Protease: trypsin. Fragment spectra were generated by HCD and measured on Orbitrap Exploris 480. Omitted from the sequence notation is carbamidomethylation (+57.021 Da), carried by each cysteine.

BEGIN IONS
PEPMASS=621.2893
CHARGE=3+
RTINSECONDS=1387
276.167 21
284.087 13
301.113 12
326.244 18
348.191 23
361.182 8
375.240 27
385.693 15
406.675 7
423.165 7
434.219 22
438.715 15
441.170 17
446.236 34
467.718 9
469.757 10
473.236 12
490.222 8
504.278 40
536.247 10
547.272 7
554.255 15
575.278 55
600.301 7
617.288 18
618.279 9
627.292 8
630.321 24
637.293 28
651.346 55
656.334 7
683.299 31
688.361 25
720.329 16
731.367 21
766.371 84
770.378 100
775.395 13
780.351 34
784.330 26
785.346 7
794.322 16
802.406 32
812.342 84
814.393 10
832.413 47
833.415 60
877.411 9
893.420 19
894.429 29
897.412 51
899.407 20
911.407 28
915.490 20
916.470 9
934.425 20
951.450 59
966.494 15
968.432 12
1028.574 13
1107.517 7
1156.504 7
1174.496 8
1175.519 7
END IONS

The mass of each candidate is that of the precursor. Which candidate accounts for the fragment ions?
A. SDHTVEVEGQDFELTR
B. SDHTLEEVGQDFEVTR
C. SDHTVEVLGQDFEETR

Choice B, SDHTLEEVGQDFEVTR. Matches (b and y ions) = 3 for A, 14 for B and 2 for C.

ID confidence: 99%
Identified fragments:
- y(2), 276.167
- int GQD, 301.113
- y(3), 375.240
- b(7)^2, 406.675
- b(4)-H2O, 423.165
- y(7)-H2O^2, 438.715
- b(4), 441.170
- y(8)-NH3^2, 467.718
- y(4), 504.278
- b(5)-H2O, 536.247
- b(5), 554.255
- y(5), 651.346
- b(6), 683.299
- y(6), 766.371
- b(14)-NH3^2, 785.346
- b(7)-H2O, 794.322
- b(7), 812.342
- y(7)-NH3, 877.411
- y(7), 894.429
- b(8), 911.407
- y(8)-NH3, 934.425
- y(8), 951.450
- b(9), 968.432
Apparently also in the isolation window: LVLLATPAEASR (2+), giving b(3) 326.244, y(6) 630.321, y(7) 731.367, y(8) 802.406, y(9) 915.490, y(10) 1028.574